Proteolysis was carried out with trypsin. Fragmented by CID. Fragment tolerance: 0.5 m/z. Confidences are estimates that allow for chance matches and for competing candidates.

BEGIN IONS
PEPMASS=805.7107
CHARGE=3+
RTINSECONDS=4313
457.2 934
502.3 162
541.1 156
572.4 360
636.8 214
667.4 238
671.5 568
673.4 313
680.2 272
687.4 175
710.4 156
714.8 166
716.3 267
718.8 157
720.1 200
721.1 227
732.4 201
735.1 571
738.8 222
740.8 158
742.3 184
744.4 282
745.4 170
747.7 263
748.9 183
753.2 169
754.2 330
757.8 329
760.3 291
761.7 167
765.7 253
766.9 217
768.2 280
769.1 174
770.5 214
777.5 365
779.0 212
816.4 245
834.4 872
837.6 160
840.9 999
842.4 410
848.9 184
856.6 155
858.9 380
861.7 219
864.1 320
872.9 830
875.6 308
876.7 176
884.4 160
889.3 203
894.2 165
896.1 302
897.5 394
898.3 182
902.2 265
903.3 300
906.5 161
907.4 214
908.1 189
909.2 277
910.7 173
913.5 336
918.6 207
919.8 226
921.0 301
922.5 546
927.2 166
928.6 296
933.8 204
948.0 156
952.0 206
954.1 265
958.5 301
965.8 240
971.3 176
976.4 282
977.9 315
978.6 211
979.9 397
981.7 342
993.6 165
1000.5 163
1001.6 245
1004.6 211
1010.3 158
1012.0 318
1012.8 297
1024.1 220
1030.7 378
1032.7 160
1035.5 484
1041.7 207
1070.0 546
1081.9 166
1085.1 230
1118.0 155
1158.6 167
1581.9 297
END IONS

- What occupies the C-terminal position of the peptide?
  R = arginine.

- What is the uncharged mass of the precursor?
  2414.110 Da, the result of (m/z minus 1.00728) times 3.

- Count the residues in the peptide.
  The peptide has 20 residues.

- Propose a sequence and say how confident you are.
  SEEYLLC(pam)FSHMGLYVDPQGR (confidence 0.90)

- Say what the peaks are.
  840.9 -> y14++; 457.2 -> y4; 834.4 -> y7; 872.9 -> b14++; 735.1 -> b12++; 671.5 -> y6; 922.5 -> b15++; 1035.5 -> y17++; 979.9 -> b16++; 897.5 -> y15++; 572.4 -> y5; 754.2 -> y13++; 864.1 -> b14-H2O++; 1581.9 -> b13; 909.2 -> b7; 954.1 -> y16++; 816.4 -> y7-H2O; 636.8 -> y11++; 1004.6 -> y9

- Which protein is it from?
  Serine/threonine-protein kinase MRCK beta (Cdc42bpb, Q7TT50, Mus musculus), residues 1436 to 1455; the same sequence is also encoded elsewhere (other genes: 1).

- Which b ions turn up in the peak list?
  b7, b12, b13, b14, b15 and b16.